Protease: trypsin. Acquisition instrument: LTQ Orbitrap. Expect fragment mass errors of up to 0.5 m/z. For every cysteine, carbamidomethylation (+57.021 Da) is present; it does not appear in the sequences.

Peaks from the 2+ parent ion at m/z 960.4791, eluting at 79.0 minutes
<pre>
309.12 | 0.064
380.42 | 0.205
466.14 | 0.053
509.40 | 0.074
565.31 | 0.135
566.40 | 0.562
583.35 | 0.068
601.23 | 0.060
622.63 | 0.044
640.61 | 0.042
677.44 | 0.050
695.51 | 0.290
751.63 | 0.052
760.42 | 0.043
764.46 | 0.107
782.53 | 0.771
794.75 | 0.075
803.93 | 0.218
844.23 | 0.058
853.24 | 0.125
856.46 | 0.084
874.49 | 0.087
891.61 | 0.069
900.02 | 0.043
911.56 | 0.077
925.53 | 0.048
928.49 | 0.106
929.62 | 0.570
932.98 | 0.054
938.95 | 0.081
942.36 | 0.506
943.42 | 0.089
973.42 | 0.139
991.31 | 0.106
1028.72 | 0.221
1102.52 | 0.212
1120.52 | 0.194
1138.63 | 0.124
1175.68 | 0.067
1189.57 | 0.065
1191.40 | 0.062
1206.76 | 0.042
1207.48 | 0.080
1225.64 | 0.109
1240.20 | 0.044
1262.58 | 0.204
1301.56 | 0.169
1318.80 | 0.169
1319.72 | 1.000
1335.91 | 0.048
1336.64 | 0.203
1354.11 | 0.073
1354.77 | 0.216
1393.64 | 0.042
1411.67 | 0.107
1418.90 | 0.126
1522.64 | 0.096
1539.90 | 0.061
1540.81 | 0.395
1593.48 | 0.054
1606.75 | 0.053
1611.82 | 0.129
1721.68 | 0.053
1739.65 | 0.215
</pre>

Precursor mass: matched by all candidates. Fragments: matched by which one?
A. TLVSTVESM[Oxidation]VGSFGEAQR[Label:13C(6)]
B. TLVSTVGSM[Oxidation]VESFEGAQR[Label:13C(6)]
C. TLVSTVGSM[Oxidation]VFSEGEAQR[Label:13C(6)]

C fits best. Tally of matched b and y ions: 18 for A, 21 for B and 25 for C.

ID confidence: near certain, 99%
Marked peaks: y2 (309.12), y3 (380.42), y4 (509.40), y5 (566.40), b6-H2O (583.35), b6 (601.23), b7-H2O (640.61), y6-H2O (677.44), y6 (695.51), y14-H2O²⁺ (751.63), y14²⁺ (760.42), y7-H2O (764.46), y7 (782.53), y15²⁺ (803.93), b9-H2O (874.49), y8-H2O (911.56), y8 (929.62), b10-H2O (973.42), y9 (1028.72), b11-H2O (1120.52), b11 (1138.63), y10 (1175.68), b12 (1225.64), y11 (1262.58), y12-H2O (1301.56), y12 (1319.72), b13-H2O (1336.64), b13 (1354.77), b14-H2O (1393.64), b14 (1411.67), y13 (1418.90), b15-H2O (1522.64), b15 (1540.81), y15 (1606.75), b16 (1611.82)